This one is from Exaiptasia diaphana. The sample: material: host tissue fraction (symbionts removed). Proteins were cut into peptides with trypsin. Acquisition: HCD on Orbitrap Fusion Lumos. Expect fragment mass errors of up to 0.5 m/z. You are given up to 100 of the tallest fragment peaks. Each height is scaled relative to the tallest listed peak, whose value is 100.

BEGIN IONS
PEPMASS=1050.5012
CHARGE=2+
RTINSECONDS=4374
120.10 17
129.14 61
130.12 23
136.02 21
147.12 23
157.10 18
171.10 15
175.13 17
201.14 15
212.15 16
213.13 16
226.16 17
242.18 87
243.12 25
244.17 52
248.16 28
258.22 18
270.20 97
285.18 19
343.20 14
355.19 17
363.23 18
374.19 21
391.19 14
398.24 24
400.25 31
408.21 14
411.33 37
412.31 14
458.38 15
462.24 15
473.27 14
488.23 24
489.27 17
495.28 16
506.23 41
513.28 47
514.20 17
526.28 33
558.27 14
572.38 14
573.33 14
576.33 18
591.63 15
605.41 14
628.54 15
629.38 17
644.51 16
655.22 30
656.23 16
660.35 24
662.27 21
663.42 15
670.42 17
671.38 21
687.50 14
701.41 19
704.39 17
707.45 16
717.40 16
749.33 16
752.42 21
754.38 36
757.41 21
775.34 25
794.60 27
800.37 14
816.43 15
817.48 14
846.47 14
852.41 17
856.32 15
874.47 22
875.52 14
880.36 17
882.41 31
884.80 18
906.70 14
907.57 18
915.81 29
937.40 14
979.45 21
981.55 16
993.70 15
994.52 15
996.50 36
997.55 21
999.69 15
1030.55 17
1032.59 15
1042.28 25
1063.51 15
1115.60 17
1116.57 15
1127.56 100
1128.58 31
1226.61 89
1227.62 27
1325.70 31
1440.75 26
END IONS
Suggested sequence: [Acetyl]-AGVQDFDVVMNKVEDYTK (0.99)
Chemical formula: C92H142N22O32S; Bonds covered: 16 of 17; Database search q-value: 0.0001; Protein: CAP N-terminal domain-containing protein (A0A913WY12); Location: 2-19; Species: Exaiptasia diaphana; Measured neutral mass: 2098.988 Da
Peaks accounted for:
m/z 147.12: y1
m/z 248.16: y2
m/z 411.33: y3
m/z 526.28: y4
m/z 655.22: y5
m/z 754.38: y6
m/z 882.41: y7
m/z 996.50: y8
m/z 1127.56: y9
m/z 1226.61: y10
m/z 1325.70: y11
m/z 1440.75: y12
m/z 794.60: y13++
m/z 171.10: b2
m/z 270.20: b3
m/z 398.24: b4
m/z 513.28: b5
m/z 660.35: b6
m/z 775.34: b7
m/z 874.47: b8
m/z 129.14: y1-H2O
m/z 979.45: y8-NH3
m/z 495.28: b5-H2O
m/z 757.41: b7-H2O
m/z 856.32: b8-H2O
m/z 242.18: a3
m/z 846.47: a8
m/z 120.10: imm F
m/z 136.02: imm Y
m/z 412.31: y3 isotope
m/z 514.20: b5 isotope
m/z 656.23: y5 isotope
m/z 875.52: b8 isotope
m/z 997.55: y8 isotope
m/z 1128.58: y9 isotope
m/z 1227.62: y10 isotope